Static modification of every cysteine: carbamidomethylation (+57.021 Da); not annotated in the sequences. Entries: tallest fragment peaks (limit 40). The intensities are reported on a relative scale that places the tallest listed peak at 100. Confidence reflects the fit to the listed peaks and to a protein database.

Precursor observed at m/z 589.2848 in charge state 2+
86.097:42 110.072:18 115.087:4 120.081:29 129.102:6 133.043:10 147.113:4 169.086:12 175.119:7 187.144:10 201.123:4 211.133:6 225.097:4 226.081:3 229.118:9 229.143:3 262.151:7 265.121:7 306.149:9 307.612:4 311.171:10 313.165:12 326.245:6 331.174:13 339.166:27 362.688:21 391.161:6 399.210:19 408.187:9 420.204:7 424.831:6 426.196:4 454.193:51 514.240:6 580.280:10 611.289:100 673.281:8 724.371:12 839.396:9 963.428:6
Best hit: [Gln->pyro-Glu]-QNLDLPDHSR
Confidence: confident
Other possibilities: none close
PTMs: cyclisation to pyroglutamate on the N-terminus | Mass error: +2.3 ppm | From protein: Zinc finger protein 37 homolog (ZFP37, Q9Y6Q3) | Location: 186-195 | Order not fixed by the main ion series: Q1-N2
Peak assignments: {"imm L/I": 86.097, "imm H": 110.072, "y1": 175.119, "internal LD-CO": 201.123, "internal HS": 225.097, "b2": 226.081, "internal LD": 229.118, "y2": 262.151, "y5++": 306.149, "a3": 311.171, "b3": 339.166, "y6++": 362.688, "y3": 399.210, "y7++": 420.204, "a4": 426.196, "b4": 454.193, "y4": 514.240, "precursor-H2O++": 580.280, "y5": 611.289, "y6": 724.371, "y7": 839.396}

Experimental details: Sampled organism(s): Homo sapiens. Conditions of this sample: strain: U2OS; extract: His10-SUMO-2 conjugate purification (denaturing). enzyme=trypsin. Method used for fragmentation: HCD.